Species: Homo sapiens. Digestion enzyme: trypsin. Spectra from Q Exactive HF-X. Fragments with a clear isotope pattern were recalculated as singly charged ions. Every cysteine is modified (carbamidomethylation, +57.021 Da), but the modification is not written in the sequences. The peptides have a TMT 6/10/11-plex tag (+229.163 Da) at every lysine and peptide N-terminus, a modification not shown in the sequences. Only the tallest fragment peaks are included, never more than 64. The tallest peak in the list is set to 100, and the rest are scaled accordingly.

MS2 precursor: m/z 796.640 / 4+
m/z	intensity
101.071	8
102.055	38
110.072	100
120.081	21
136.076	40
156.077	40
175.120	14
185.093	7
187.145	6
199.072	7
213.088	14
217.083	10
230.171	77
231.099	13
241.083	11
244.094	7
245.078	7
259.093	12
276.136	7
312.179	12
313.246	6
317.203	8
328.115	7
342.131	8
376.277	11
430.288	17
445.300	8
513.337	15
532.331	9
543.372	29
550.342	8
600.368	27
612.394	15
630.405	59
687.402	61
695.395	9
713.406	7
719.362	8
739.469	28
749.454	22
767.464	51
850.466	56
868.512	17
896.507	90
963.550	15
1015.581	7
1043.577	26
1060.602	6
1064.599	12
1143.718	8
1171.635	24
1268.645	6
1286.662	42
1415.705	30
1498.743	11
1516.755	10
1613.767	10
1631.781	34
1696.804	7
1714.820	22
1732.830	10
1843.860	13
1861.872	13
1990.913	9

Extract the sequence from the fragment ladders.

The precursor has m/z 796.640 and charge 4+, which gives a neutral mass of 3182.531 Da.

Take water plus a proton (19.018) as the start and read the y series from the C-terminus:
y1 156.077: +137.059 = H
y2 513.337: +357.260 = K(+229.16)
y3 600.368: +87.031 = S
y4 687.402: +87.034 = S
y5 850.466: +163.064 = Y
y6 963.550: +113.084 = L/I
y7 1064.599: +101.049 = T
Taking the last y ion from MH+ leaves 2118.94 = a stretch that the mass alone does not identify

b ladder, starting at 1.007 for a proton, read from the N-terminus:
b1 317.203: +316.196 = S with the terminal +229.16
b2 430.288: +113.085 = L/I
b3 543.372: +113.084 = L/I
b4 630.405: +87.033 = S
b5 767.464: +137.059 = H
b6 896.507: +129.043 = E
b7 1043.577: +147.070 = F
b8 1171.635: +128.058 = Q
b9 1286.662: +115.027 = D
b10 1415.705: +129.043 = E
b11 1516.755: +101.050 = T
b12 1631.781: +115.026 = D
b13 1732.830: +101.049 = T
b14 1861.872: +129.042 = E
b15 1990.913: +129.041 = E

b 1990.913 plus y 1064.599 differs from the neutral mass plus two protons by 129.03 = E

The assignment is SLLSHEFQDETDTEEETLYSSKH, and calculation gives its mass as 3182.530 Da. Telling L from I takes more than these masses.

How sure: 0.99
Labelled peaks: 101.07: imm Q, 102.06: imm E, 110.07: imm H, 120.08: imm F, 136.08: imm Y, 156.08: y1, 199.07: TD-H2O internal, 213.09: ET-H2O internal, 217.08: TD internal, 230.17: intact tag, 231.10: ET internal, 241.08: EE-H2O internal, 244.09: QD internal, 245.08: DE internal, 259.09: EE internal, 276.14: FQ internal, 317.20: b1, 430.29: b2, 445.30: SK internal, 513.34: y2, 532.33: SSK internal, 543.37: b3, 600.37: y3, 612.39: b4-H2O, 630.41: b4, 687.40: y4, 695.40: YSSK internal, 739.47: a5, 749.45: b5-H2O, 767.46: b5, 850.47: y5, 868.51: a6, 896.51: b6, 963.55: y6, 1015.58: a7, 1043.58: b7, 1064.60: y7, 1171.64: b8, 1268.65: b9-H2O, 1286.66: b9, 1415.71: b10, 1498.74: b11-H2O, 1516.76: b11, 1613.77: b12-H2O, 1631.78: b12, 1714.82: b13-H2O, 1732.83: b13, 1843.86: b14-H2O, 1861.87: b14, 1990.91: b15